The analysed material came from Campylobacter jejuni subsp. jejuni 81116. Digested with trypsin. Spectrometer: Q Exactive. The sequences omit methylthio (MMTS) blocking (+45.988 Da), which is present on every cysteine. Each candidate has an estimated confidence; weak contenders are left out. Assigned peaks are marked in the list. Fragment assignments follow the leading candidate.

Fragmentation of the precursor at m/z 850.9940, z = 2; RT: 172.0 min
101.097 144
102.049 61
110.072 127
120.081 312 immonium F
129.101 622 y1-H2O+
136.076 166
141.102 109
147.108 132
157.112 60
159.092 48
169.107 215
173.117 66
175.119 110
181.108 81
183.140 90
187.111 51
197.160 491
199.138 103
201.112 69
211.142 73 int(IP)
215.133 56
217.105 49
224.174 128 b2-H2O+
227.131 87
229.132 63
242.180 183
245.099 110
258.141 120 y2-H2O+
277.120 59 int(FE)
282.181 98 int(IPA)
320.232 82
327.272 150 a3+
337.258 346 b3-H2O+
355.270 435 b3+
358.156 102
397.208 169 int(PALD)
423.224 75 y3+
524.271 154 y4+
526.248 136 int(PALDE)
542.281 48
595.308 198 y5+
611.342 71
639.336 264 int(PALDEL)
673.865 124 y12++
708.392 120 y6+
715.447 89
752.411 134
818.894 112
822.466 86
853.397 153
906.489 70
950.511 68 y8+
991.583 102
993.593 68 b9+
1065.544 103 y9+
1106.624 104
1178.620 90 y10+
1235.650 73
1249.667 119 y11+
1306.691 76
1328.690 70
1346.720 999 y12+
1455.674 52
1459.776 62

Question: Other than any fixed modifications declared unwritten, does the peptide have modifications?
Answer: No modification to report.

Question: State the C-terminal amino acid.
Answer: Lysine [K].

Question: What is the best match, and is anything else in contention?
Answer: KLIPALDELIATFEK [confident, 99%]

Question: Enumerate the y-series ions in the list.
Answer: y3, y4, y5, y6, y8, y9, y10, y11 and y12.